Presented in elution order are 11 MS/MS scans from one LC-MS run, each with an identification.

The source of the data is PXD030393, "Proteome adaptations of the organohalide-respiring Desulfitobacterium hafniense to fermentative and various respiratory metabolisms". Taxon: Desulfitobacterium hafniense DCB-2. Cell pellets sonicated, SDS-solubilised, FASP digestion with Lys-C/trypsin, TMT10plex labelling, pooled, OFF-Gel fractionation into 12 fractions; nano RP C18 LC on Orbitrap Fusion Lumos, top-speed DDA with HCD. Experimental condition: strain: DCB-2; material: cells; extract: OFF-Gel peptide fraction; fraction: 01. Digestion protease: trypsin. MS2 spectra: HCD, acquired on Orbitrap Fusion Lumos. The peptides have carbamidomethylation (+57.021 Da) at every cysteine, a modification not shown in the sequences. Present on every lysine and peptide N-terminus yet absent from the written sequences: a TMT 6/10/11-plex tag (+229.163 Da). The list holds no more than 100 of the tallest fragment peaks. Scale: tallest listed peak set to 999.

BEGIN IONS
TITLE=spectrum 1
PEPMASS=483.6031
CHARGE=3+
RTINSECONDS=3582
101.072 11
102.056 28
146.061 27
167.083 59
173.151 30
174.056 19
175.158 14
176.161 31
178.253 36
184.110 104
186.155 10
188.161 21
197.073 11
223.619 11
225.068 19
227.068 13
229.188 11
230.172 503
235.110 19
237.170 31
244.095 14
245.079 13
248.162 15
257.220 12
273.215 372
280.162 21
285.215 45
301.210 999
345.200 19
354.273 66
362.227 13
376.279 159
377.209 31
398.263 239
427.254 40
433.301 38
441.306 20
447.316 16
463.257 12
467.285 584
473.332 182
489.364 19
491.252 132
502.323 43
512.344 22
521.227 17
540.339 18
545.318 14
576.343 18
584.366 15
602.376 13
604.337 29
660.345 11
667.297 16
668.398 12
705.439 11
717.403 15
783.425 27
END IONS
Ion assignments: Q immonium 101.072; E immonium 102.056; tag ion 230.172; y2^2 237.170; y1 376.279; b1 377.209; b2-CH4SO 427.254; a2 463.257; y2 473.332; b2 491.252; b3-CH4SO 540.339; a3 576.343; y3-H2O 584.366; y3 602.376; b3 604.337; b4-CH4SO 668.398; y4 717.403; b5-CH4SO 783.425
Matches:
1) M(ox)NLQDEPK	0.90
Mass error: +8.8 ppm
Intensity explained: 29%
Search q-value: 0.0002
From protein: Sporulation integral membrane protein YtvI (Dhaf_3703, B8FR32)

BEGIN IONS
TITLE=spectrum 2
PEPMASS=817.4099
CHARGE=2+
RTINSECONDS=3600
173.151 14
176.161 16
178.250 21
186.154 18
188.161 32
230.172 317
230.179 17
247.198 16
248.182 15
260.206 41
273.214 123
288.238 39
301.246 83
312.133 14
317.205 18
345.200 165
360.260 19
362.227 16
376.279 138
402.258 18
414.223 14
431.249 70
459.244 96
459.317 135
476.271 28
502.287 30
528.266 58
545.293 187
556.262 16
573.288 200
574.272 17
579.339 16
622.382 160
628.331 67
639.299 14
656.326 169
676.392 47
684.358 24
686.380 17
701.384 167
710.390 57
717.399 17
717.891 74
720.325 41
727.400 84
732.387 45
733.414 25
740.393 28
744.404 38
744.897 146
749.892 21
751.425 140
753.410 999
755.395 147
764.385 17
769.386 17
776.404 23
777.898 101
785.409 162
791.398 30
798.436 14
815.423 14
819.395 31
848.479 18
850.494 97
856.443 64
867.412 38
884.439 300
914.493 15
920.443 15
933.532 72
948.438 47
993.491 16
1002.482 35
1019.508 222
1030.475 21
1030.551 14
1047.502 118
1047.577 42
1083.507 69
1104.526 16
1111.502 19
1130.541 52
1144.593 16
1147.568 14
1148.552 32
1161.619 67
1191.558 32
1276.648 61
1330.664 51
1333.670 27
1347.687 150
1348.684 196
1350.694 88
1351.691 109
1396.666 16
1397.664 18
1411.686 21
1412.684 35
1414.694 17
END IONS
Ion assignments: tag ion 230.172; a1 317.205; b1 345.200; y1 376.279; a2 431.249; b2 459.244; y2-CH4SO 459.317; a3 545.293; b3-NH3 556.262; b3 573.288; y3-CH4SO 622.382; b4-CH4SO 656.326; y3 686.380; b4 720.325; y4-CH4SO 751.425; b5-CH4SO 755.395; p-CH4SO^2 785.409; a5 791.398; y4 815.423; b5 819.395; y5-CH4SO 850.494; b6-CH4SO 884.439; y5 914.493; a6 920.443; b6 948.438; b7-CH4SO 1047.502; a7 1083.507; b7 1111.502
Matches:
1) DNNM(ox)VEYM(ox)K	0.90
Mass error: +9.7 ppm
Intensity explained: 41%
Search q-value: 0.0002
From protein: IMP dehydrogenase (Dhaf_3214, B8G1I1)

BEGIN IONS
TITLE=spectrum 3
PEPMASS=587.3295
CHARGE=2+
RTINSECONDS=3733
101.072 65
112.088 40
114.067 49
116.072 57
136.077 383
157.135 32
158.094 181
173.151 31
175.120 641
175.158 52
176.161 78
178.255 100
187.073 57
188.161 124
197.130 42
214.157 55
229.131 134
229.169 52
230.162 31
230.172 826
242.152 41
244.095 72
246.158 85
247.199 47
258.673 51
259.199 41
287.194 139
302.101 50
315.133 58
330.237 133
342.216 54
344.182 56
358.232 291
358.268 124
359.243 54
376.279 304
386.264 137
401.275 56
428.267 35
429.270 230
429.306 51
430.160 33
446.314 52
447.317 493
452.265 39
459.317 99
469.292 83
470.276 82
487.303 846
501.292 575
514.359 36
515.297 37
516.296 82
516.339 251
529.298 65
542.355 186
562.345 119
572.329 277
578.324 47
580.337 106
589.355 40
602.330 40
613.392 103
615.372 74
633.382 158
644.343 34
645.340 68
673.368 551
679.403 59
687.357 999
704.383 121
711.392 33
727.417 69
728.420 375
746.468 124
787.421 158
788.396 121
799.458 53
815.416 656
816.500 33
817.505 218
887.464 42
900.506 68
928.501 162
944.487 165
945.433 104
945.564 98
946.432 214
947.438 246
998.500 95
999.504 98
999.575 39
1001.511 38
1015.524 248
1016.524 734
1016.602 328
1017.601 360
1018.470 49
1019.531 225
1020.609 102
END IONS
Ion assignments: Q immonium 101.072; R-NH3 immonium 112.088; y1-NH3 158.094; y1 175.120; y2-NH3 229.131; tag ion 230.172; y2 246.158; a1 259.199; b1 287.194; int(DAD) 302.101; int(ADQ) 315.133; y3-NH3 342.216; a2 358.268; y3 359.243; b2 386.264; int(DADQ) 430.160; y4-H2O 469.292; y4-NH3 470.276; y4 487.303; b3 501.292; b4 572.329; p-H2O^2 578.324; y5 602.330; y6 673.368; b5 687.357; a6 787.421; y7 788.396; b6 815.416; y8 887.464; a7 900.506; b7 928.501
Matches:
1) GVDADQLAR	0.99
Mass error: +7.8 ppm
Intensity explained: 46%
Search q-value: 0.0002
From protein: Sodium/sulphate symporter (Dhaf_3735, B8FRJ1)
Probable co-eluting peptide: QALADAK/2 at m/z 587.87, with y1 376.279; b2 429.270; y2 447.317; b3 542.355; y3 562.345; b4 613.392; y4 633.382; b5 728.420; y5 746.468; b6 799.458; y6 817.505

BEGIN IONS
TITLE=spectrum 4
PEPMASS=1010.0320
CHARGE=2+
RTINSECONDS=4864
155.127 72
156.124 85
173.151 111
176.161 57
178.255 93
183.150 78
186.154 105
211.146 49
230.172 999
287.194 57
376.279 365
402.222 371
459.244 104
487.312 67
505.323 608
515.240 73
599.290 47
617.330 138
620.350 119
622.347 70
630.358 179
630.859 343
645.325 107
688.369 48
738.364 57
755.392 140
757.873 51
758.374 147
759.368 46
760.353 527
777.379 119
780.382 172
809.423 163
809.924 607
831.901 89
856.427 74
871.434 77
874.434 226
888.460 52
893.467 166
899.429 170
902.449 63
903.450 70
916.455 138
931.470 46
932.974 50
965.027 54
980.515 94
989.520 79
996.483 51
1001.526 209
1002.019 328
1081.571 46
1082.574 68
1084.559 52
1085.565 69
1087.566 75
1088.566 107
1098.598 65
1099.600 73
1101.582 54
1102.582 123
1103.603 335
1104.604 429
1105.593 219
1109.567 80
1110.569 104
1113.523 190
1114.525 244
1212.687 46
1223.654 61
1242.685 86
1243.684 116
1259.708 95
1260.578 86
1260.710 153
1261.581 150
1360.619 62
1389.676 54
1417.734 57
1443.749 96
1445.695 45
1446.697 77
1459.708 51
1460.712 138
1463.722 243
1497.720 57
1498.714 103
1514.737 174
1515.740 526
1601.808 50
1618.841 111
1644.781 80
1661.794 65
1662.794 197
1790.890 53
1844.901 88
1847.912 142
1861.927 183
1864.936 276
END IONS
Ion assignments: tag ion 230.172; b1 287.194; y1 376.279; b2 402.222; b3 459.244; y2-H2O 487.312; y2 505.323; int(GWDR) 515.240; int(PILCD) 599.290; a4 617.330; y3 620.350; y8^2 630.358; b4 645.325; b11^2 757.873; b5 760.353; y4 780.382; y11^2 809.423; a6 888.460; y5 893.467; b6-NH3 899.429; b6 916.455; y6-NH3 989.520; b7-NH3 996.483; p-NH3^2 1001.526; p-NH3^2 iso1 1002.019; y7 1103.603; y7 iso1 1104.604; b8-NH3 1109.567; b8-NH3 iso1 1110.569; y8-NH3 1242.685; y8-NH3 iso1 1243.684; y8 1259.708; b11-NH3 1497.720; b11 1514.737
Matches:
1) GDGWDRPILCDEK	0.99
Mass error: +9.8 ppm
Intensity explained: 47%
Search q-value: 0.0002
From protein: Aldehyde oxidase and xanthine dehydrogenase molybdopterin binding (Dhaf_3146, B8G1B6)

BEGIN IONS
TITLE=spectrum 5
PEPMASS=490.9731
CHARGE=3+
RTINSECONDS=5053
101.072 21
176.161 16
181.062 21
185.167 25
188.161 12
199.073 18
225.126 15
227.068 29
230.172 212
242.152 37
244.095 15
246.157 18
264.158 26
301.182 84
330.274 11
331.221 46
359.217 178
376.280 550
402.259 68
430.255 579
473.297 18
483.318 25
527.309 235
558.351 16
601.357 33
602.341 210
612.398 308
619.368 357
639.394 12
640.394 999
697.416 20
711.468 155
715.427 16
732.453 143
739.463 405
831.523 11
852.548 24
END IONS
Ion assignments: Q immonium 101.072; tag ion 230.172; int(LQ) 242.152; int(QD) 244.095; y2^2 246.157; y3-H2O^2 301.182; a1 331.221; b1 359.217; y1 376.280; a2 402.259; b2 430.255; y2-H2O 473.297; b3 527.309; y3-H2O 601.357; y3-NH3 602.341; a4 612.398; y3 619.368; b4 640.394; a5 711.468; y4-NH3 715.427; y4 732.453; b5 739.463; y5 831.523; b6 852.548
Matches:
1) EAPLVLQDK	0.99
Mass error: +7.8 ppm
Intensity explained: 95%
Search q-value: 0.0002
From protein: Protein-arginine kinase (mcsB, B8G1T2)

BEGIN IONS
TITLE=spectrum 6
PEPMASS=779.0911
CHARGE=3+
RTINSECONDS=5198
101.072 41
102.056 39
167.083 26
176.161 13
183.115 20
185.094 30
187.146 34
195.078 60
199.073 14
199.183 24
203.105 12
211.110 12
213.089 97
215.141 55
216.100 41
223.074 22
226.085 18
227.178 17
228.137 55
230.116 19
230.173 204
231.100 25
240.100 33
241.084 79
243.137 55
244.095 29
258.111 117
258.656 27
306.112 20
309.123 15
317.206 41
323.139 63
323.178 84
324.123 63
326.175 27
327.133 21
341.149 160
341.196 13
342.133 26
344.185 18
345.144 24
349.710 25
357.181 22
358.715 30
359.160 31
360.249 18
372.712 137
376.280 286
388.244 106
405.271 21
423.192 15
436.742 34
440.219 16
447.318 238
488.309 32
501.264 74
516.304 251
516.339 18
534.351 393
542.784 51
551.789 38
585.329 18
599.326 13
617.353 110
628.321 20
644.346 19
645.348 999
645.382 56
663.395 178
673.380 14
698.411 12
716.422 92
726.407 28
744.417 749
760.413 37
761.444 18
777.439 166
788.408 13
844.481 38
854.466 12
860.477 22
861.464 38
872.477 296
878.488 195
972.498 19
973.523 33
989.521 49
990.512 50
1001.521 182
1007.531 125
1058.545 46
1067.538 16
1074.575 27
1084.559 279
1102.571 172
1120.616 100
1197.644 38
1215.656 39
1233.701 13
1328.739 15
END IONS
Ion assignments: Q immonium 101.072; E immonium 102.056; int(TI-CO) 187.146; int(IL-CO) 199.183; int(ET-CO) 203.105; int(ET-H2O) 213.089; int(TI) 215.141; int(TN) 216.100; int(NE-H2O) 226.085; int(IL) 227.178; int(VQ) 228.137; int(QE-CO) 230.116; tag ion 230.173; int(ET) 231.100; int(QE-H2O) 240.100; int(LE) 243.137; int(NE) 244.095; int(QE) 258.111; b1 317.206; int(ETI-H2O) 326.175; int(ETN-H2O) 327.133; int(QET-H2O) 341.149; int(ETI) 344.185; int(ETN) 345.144; int(QEV) 357.181; int(QET) 359.160; a2 360.249; y1 376.280; b2 388.244; y2 447.318; a3 488.309; b3 516.304; y3-H2O 516.339; y3 534.351; y9^2 617.353; b4-NH3 628.321; b4 645.348; y4-H2O 645.382; y4 663.395; a5 716.422; b5-H2O 726.407; b5 744.417; y5-NH3 760.413; y5 777.439; a6 844.481; b6-H2O 854.466; y6-H2O 860.477; y6-NH3 861.464; b6 872.477; y6 878.488; a7 973.523; y7-H2O 989.521; y7-NH3 990.512; b7 1001.521; y7 1007.531; a8 1074.575; b8-H2O 1084.559; b8 1102.571; y8 1120.616; b9-H2O 1197.644; b9 1215.656; y9 1233.701; b10 1328.739
Matches:
1) SAQEVQETILETNESAK	0.99
Mass error: +8.3 ppm
Intensity explained: 85%
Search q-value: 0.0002
From protein: Methyl-accepting chemotaxis sensory transducer (Dhaf_0283, B8G0T2)

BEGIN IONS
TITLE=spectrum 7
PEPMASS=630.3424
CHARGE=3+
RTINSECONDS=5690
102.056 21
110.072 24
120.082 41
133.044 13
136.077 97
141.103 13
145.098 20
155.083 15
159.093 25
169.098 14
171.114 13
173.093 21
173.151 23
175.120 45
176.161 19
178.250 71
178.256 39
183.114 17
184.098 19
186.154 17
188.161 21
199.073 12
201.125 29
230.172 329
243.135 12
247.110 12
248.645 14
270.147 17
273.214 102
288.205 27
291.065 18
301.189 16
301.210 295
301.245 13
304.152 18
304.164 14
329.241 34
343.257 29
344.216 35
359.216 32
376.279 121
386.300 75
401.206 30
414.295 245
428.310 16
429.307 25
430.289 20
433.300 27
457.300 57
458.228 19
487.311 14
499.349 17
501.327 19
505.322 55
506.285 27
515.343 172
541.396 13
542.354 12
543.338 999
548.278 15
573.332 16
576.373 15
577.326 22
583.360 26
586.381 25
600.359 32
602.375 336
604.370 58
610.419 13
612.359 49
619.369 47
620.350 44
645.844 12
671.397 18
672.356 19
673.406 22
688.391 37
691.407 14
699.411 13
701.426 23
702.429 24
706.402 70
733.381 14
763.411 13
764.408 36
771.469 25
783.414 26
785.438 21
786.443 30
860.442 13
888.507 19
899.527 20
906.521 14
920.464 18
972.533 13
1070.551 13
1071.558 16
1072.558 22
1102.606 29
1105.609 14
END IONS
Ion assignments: E immonium 102.056; F immonium 120.082; Y immonium 136.077; tag ion 230.172; b1 359.216; y1 376.279; y2-H2O 487.311; y2 505.322; b2 506.285; b3 619.369; y3 620.350; b4-H2O 688.391; b4 706.402; y4 783.414; b6-H2O 888.507; b6 906.521
Matches:
1) EFLSVTAEYDEK	0.90
Mass error: +9.6 ppm
Intensity explained: 20%
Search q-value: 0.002
From protein: ATP-dependent DNA helicase (Dhaf_1514, B8FP41)

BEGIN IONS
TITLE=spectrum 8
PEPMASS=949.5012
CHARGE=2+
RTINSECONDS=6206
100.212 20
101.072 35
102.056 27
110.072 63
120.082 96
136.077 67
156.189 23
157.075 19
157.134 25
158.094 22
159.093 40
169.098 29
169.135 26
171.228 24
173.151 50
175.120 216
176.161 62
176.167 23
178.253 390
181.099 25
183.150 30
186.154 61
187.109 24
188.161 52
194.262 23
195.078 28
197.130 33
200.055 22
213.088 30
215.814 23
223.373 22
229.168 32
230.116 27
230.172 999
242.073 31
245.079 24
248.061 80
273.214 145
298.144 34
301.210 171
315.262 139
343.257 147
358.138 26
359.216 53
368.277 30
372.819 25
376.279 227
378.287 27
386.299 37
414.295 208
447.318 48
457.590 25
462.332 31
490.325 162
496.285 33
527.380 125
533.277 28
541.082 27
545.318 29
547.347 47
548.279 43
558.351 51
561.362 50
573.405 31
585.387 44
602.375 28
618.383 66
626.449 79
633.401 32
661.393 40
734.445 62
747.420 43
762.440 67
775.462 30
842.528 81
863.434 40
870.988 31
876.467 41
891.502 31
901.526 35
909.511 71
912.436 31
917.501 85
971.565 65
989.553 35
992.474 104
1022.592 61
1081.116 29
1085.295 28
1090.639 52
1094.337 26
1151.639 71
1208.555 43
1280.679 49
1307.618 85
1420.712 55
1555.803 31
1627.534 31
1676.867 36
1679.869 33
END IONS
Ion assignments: E immonium 102.056; F immonium 120.082; y1-NH3 158.094; y1 175.120; tag ion 230.172; a1 273.214; b1 301.210; a2 386.299; b2 414.295; b3 527.380; b4 626.449; b6 842.528; y7-CH4SO 863.434; p-CH4SO^2 917.501; b7 971.565; y8-CH4SO 992.474; y10-CH4SO 1208.555; y11-CH4SO 1307.618; y12-CH4SO 1420.712
Matches:
1) ALIVTDEFM(ox)ETIDR	0.99
Mass error: +9.1 ppm
Intensity explained: 41%
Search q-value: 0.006
From protein: Large ribosomal subunit protein uL4 (rplD, B8G1W7)
Probable co-eluting peptide: IFGNTFLEEGANK/2 at m/z 949.53, with y1 376.279; b2 490.325; b3 547.347; y3 561.362; y4 618.383; b4 661.393; b5 762.440; y6 876.467; b6 909.511; y7 989.553; b7 1022.592; b8 1151.639; b9 1280.679; y12 1555.803

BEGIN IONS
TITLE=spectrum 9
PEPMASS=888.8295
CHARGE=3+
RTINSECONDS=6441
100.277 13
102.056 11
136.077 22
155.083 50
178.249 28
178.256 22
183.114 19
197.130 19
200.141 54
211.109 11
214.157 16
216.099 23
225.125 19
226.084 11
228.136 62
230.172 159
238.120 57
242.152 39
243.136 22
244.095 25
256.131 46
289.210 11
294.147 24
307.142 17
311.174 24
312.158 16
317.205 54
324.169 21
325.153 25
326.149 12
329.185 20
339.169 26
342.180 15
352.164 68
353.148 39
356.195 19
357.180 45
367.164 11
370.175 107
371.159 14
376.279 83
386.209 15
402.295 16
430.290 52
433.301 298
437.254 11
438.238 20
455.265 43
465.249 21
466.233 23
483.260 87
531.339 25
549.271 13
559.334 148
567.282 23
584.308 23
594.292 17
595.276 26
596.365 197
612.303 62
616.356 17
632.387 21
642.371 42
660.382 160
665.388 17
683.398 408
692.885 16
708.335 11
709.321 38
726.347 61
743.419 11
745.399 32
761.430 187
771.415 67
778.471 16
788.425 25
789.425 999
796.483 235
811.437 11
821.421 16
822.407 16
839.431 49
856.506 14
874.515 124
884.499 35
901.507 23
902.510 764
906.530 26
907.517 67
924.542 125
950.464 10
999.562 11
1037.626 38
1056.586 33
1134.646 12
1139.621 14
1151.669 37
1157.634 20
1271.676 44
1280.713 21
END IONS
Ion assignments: E immonium 102.056; Y immonium 136.077; int(PG) 155.083; int(NL-CO) 200.141; int(LQ-CO) 214.157; int(TN) 216.099; int(LE-H2O) 225.125; int(EN-H2O) 226.084; int(NL) 228.136; tag ion 230.172; int(PGT-H2O) 238.120; int(LQ) 242.152; int(LE) 243.136; int(EN) 244.095; int(PGT) 256.131; a1 289.210; int(TNL-H2O) 311.174; b1 317.205; int(TNL) 329.185; int(NLE-H2O) 339.169; int(NLQ) 356.195; int(NLE) 357.180; int(PGTN) 370.175; y1 376.279; int(GTNL) 386.209; a2 402.295; b2 430.290; y2 433.301; int(PGTNL) 483.260; a3 531.339; b3 559.334; y3 596.365; int(PGTNLE) 612.303; a4 632.387; b4-H2O 642.371; b4 660.382; y4-H2O 665.388; y4 683.398; a5 761.430; b5-H2O 771.415; y5-H2O 778.471; b5 789.425; y5 796.483; a6 874.515; b6-H2O 884.499; b6 902.510; y6-H2O 906.530; y6-NH3 907.517; y6 924.542; b7 999.562; y7 1037.626; b8 1056.586; y8-NH3 1134.646; b9-H2O 1139.621; y8 1151.669; b9 1157.634; b10 1271.676; y9 1280.713
Matches:
1) SLETEIPGTNLENLQLSYGK	0.99
Mass error: +9.1 ppm
Intensity explained: 85%
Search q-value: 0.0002
From protein: Uncharacterized protein (Dhaf_2778, B8FX83)

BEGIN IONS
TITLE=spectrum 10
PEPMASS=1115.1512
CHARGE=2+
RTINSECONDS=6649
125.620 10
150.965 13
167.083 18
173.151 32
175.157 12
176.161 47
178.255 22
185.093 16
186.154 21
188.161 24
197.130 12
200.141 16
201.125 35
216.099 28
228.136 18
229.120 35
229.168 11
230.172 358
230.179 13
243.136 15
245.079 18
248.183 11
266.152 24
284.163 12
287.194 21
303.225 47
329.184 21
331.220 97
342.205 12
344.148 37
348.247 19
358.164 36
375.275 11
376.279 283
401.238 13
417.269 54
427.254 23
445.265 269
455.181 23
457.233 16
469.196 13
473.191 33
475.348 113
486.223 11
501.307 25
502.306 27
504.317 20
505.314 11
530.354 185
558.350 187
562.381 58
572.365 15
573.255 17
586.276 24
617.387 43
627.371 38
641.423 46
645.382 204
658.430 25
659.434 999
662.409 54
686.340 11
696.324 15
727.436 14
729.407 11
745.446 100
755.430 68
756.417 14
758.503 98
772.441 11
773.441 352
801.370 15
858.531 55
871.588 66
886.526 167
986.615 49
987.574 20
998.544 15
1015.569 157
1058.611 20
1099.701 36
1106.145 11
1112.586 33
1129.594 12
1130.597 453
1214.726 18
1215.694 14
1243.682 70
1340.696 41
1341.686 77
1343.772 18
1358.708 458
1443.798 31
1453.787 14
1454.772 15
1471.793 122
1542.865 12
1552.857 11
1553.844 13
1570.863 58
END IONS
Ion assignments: int(PS-H2O) 167.083; int(PS) 185.093; int(VP) 197.130; int(NL-CO) 200.141; int(LS) 201.125; int(SQ) 216.099; int(NL) 228.136; int(DI) 229.120; tag ion 230.172; int(LE) 243.136; int(ED) 245.079; int(VPS-H2O) 266.152; int(VPS) 284.163; a1 303.225; int(LSQ) 329.184; b1 331.220; int(IDL) 342.205; int(DID) 344.148; int(LED) 358.164; y1 376.279; a2 417.269; b2-H2O 427.254; b2 445.265; int(DIDL) 457.233; int(EDID) 473.191; y2 475.348; int(QLED) 486.223; a3 530.354; b3 558.350; y3 562.381; a4 617.387; b4-H2O 627.371; y4-H2O 641.423; b4 645.382; y4 659.434; a5 745.446; b5-H2O 755.430; b5-NH3 756.417; y5 758.503; b5 773.441; a6 858.531; y6 871.588; b6 886.526; y7 986.615; a7 987.574; b7-NH3 998.544; b7 1015.569; y8 1099.701; p-H2O^2 1106.145; b8-H2O 1112.586; b8 1130.597; y9 1214.726; a9 1215.694; b9 1243.682; b10-H2O 1340.696; b10-NH3 1341.686; y10 1343.772; b10 1358.708; a11 1443.798; b11-H2O 1453.787; b11-NH3 1454.772; b11 1471.793; a12 1542.865; b12-H2O 1552.857; b12-NH3 1553.844; b12 1570.863
Matches:
1) TNLSQLEDIDLVPSVK	0.99
Mass error: +9.4 ppm
Intensity explained: 90%
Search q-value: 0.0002
From protein: Ferredoxin (Dhaf_3310, B8G2H8)

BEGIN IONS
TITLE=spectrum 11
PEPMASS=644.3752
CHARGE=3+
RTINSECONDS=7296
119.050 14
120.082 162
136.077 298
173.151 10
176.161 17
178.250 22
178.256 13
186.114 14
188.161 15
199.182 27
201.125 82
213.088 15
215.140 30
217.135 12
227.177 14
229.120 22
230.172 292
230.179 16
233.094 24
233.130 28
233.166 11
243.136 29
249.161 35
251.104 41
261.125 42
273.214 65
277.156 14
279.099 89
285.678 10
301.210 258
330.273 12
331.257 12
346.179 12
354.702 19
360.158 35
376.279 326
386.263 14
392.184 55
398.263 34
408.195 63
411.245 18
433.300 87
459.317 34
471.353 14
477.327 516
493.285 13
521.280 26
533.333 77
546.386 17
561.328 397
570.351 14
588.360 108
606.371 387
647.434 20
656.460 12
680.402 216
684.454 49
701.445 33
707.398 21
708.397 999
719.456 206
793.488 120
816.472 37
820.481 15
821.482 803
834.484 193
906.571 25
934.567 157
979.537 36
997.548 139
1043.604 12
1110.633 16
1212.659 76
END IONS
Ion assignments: F immonium 120.082; Y immonium 136.077; int(LI-CO) 199.182; int(DL-CO) 201.125; int(LE-CO) 215.140; int(LI) 227.177; int(DL) 229.120; tag ion 230.172; int(PY-CO) 233.130; int(LE) 243.136; int(IY-CO) 249.161; int(YD-CO) 251.104; int(PY) 261.125; a1 273.214; int(IY) 277.156; int(YD) 279.099; b1 301.210; y1 376.279; int(IYD) 392.184; b2 398.263; int(PYF) 408.195; y2-H2O 459.317; y2 477.327; int(PYFL) 521.280; a3 533.333; b3 561.328; y3-H2O 588.360; y3 606.371; a4 680.402; y4-H2O 701.445; b4 708.397; y4 719.456; a5 793.488; y5-H2O 816.472; b5 821.482; y5 834.484; a6 906.571; b6 934.567; y6-H2O 979.537; y6 997.548; y7 1110.633; b8 1212.659
Matches:
1) APYFLIYDLETK	0.99
Mass error: +9.3 ppm
Intensity explained: 92%
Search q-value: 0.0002
From protein: Dinitrogenase iron-molybdenum cofactor biosynthesis protein (Dhaf_1982, B8FRA7)